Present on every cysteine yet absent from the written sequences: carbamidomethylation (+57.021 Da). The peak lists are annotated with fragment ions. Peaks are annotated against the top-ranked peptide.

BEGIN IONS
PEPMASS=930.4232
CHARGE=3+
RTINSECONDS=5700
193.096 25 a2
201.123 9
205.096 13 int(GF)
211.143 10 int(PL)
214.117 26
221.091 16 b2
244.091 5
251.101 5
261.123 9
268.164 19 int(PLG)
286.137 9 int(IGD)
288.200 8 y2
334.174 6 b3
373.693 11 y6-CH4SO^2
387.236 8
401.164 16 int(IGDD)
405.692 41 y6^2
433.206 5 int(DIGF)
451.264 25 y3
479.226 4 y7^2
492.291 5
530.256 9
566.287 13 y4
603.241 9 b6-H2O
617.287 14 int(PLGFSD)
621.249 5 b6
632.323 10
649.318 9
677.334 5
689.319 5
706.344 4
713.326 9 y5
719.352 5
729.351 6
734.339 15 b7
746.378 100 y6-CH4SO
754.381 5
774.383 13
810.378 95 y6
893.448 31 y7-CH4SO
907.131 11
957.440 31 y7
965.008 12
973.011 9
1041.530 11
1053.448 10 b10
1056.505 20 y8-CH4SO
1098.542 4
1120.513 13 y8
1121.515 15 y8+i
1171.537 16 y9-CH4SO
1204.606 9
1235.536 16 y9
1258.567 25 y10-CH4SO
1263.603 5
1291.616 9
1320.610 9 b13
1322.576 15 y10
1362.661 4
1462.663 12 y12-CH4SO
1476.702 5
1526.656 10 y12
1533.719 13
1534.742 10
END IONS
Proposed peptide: GYIGDDIGFDPLGFSDYFPM(+15.99)DYLR, very strong
Theoretical neutral mass: 2788.2367 Da
Precursor error: +4.0 ppm
Matched intensity: 74%
Cleavages seen: 16 of 23
Measured neutral mass: 2788.248 Da
Residues the ladder does not order: G1-Y2, G4-D6, G8-D10, P11-L12, L23-R24

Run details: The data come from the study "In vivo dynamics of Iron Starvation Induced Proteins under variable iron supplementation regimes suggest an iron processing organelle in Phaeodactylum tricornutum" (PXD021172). The sample was taken from Phaeodactylum tricornutum. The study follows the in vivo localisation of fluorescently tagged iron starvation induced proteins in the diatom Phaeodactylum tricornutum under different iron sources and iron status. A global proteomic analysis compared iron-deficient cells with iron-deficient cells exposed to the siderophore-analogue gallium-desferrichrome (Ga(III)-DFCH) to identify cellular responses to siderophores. Experimental condition: material: cells. The proteins had been digested by trypsin. These spectra were measured on Q Exactive Plus.